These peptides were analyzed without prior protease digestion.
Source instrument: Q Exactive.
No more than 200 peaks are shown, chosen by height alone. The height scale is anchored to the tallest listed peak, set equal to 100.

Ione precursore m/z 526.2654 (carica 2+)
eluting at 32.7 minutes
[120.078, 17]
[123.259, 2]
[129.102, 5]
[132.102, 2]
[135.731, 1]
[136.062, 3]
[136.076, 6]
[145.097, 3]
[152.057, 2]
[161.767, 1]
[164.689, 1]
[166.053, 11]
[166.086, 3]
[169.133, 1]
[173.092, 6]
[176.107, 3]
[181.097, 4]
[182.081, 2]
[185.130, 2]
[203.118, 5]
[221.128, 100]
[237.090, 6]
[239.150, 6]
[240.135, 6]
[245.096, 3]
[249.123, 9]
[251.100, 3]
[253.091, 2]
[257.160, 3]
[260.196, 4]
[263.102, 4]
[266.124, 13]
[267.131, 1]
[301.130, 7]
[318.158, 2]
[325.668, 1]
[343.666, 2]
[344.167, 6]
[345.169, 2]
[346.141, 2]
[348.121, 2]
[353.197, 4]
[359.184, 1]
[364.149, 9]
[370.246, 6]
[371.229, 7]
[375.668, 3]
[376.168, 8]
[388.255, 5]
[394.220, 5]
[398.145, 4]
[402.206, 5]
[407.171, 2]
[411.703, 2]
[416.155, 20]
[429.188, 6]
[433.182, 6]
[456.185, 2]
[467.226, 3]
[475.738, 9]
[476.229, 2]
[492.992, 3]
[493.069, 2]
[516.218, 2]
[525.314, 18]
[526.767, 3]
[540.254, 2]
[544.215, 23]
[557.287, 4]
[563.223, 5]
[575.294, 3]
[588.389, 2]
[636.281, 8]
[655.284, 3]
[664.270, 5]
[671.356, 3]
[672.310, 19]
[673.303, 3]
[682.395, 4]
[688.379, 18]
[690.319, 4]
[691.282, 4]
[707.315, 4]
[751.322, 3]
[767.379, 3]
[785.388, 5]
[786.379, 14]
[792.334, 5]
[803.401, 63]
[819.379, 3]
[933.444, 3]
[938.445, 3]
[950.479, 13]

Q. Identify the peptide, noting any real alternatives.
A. TFDYHQKL (prob. 0.99)

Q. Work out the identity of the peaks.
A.
120.078 → imm(F)
132.102 → y1
136.076 → imm(Y)
221.128 → a2
249.123 → b2
257.160 → internal-QK
260.196 → y2
263.102 → internal-FD
266.124 → internal-HQ
301.130 → internal-YH
346.141 → b3-18
364.149 → b3
370.246 → y3-18
371.229 → y3-17
388.255 → y3
394.220 → internal-HQK
402.206 → y6^2
416.155 → internal-DYH
429.188 → internal-YHQ
467.226 → y7-17^2
475.738 → y7^2
544.215 → internal-DYHQ
563.223 → internal-FDYH
636.281 → a5
664.270 → b5
671.356 → y5-17
688.379 → y5
785.388 → y6-18
786.379 → y6-17
792.334 → b6
803.401 → y6
933.444 → y7-17
950.479 → y7

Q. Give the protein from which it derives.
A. NudC domain-containing protein 3 (NUDCD3, Q8IVD9), residues 309 to 316.

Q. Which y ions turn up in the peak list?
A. y1, y2, y3, y5, y6 and y7.

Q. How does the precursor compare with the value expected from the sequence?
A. The calculated m/z equals 526.2640; accordingly, the error equals +2.7 ppm.

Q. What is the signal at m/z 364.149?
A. That peak, m/z 364.149, is b3: the first 3 residues (TFD), charge 1+.